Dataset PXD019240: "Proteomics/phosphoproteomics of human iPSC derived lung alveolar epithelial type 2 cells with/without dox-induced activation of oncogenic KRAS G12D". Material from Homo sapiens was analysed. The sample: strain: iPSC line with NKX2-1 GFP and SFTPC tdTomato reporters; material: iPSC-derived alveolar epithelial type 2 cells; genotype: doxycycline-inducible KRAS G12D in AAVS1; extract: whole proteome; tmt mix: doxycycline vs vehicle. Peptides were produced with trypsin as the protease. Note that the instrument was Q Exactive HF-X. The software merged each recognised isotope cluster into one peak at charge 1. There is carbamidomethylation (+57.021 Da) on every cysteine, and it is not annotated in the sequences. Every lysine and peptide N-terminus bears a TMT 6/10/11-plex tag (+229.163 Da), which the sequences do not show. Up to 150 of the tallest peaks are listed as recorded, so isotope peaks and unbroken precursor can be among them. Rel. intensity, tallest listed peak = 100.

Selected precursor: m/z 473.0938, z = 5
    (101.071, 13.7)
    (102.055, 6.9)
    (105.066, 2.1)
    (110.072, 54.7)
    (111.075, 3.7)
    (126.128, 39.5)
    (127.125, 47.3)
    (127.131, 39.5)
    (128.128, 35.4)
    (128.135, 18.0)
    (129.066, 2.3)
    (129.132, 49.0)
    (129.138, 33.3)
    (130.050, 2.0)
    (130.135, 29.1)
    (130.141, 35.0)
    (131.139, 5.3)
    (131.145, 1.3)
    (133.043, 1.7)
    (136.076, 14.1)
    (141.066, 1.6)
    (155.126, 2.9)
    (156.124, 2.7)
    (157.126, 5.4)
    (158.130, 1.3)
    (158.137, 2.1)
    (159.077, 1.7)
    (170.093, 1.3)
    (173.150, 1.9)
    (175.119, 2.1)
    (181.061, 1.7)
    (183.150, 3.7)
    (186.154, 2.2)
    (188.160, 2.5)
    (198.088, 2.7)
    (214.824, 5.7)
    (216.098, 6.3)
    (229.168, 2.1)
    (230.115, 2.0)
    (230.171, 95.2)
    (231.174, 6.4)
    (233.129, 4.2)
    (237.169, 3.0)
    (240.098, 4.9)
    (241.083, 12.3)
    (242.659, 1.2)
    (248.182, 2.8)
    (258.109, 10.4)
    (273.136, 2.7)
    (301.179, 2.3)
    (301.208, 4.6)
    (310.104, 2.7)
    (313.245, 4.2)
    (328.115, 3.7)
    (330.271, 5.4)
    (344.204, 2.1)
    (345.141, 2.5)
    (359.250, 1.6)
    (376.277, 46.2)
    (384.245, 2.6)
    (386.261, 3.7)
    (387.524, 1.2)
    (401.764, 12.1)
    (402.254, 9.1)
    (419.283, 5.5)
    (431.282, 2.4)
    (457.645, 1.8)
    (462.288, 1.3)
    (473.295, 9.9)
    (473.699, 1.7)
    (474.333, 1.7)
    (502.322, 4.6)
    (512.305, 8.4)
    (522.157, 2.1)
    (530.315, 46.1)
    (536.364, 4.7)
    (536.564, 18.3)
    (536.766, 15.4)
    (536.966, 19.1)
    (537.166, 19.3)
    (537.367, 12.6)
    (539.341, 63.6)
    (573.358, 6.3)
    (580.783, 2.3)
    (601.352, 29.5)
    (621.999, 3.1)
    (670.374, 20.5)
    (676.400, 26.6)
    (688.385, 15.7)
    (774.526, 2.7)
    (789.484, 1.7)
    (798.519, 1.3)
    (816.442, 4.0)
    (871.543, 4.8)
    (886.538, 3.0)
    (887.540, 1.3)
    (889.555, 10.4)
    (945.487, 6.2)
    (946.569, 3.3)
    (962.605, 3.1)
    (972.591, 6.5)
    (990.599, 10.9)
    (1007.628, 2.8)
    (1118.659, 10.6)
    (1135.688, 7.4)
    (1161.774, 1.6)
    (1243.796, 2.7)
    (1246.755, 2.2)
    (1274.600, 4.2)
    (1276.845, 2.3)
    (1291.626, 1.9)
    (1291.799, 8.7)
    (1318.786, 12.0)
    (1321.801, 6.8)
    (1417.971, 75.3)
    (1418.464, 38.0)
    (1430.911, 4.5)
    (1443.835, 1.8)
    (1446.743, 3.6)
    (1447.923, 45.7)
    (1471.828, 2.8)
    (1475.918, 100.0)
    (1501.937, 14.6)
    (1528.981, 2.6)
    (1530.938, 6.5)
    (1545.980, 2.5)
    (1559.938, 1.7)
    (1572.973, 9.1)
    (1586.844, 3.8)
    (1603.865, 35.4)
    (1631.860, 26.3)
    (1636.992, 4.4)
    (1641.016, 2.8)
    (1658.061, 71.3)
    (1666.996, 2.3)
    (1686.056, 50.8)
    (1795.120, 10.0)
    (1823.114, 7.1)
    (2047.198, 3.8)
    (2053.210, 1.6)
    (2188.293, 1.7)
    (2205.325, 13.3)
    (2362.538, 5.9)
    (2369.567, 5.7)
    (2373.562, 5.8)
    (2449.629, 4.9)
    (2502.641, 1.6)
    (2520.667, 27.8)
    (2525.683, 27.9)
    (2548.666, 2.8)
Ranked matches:
1. GTGKSTQKPLHYK, very strong
Modified residues: only the fixed ones
Precursor error: -1.1 ppm
Protein: Peptidyl-prolyl cis-trans isomerase G (PPIG, Q13427)
Residues: 49-61
Organism: Homo sapiens
Neutral mass: 2360.433 Da
Annotation: immonium Q at 101.07; immonium H at 110.07; immonium H M+1 at 111.08; reporter at 126.13; reporter at 127.13; reporter at 127.13; reporter at 128.13; reporter at 128.14; reporter at 129.13; reporter at 129.14; reporter at 130.14; reporter at 130.14; reporter at 131.14; reporter at 131.15; immonium Y at 136.08; cleaved tag at 230.17; cleaved tag M+1 at 231.17; y1-17 at 359.25; y1 at 376.28; y10(5+) at 384.25; b4(2+) at 401.76; int. GKS at 502.32; y2 at 539.34; y3 at 676.40; y4 at 789.48; b5-18 at 871.54; y5 at 886.54; y5 M+1 at 887.54; b5 at 889.56; a6 at 962.61; b6-18 at 972.59; b6 at 990.60; b7 at 1118.66; y6 at 1243.80; a8 at 1447.92; b8 at 1475.92; y9 at 1559.94; b9 at 1572.97; a10 at 1658.06; b10 at 1686.06; a11 at 1795.12; b11 at 1823.11